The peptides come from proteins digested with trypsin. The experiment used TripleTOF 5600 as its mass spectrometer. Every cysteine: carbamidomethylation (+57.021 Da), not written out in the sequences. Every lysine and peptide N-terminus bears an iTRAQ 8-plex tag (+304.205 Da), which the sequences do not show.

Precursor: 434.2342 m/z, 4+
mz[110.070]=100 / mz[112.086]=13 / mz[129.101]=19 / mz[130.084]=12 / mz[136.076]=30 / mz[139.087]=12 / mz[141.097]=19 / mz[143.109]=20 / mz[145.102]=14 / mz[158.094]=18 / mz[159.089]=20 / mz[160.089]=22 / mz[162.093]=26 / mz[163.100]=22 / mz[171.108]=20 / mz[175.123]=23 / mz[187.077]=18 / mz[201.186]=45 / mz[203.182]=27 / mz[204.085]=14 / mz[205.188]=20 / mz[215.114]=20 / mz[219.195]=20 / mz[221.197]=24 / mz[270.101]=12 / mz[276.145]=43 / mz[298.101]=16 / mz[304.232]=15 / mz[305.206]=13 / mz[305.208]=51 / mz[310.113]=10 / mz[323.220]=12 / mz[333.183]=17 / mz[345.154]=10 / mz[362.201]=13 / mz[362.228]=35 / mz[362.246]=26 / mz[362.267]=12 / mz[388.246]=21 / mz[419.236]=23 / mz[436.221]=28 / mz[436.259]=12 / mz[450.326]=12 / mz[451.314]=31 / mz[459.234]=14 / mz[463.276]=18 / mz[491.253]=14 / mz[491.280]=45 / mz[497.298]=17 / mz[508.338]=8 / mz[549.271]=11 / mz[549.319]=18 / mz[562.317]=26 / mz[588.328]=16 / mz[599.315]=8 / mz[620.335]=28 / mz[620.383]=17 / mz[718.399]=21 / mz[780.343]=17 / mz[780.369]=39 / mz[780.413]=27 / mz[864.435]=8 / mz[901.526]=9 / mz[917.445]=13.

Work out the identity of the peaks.
175.123	y1 +R
549.319	y5
780.369	y7 +CA
917.445	y8 +H
459.234	y8++
362.228	b1 +G
491.280	b2 +E
562.317	b3 +A
718.399	b5 +VG
780.413	b13++
158.094	y1-NH3
215.114	y2-NH3
463.276	a2
110.070	imm. H

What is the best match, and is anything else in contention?
#1 GEAVGVHCALGFGR, highly likely

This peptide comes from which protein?
Dual specificity phosphatase 23 (DUSP23, A0ABI7XJD3), residues 88 to 101.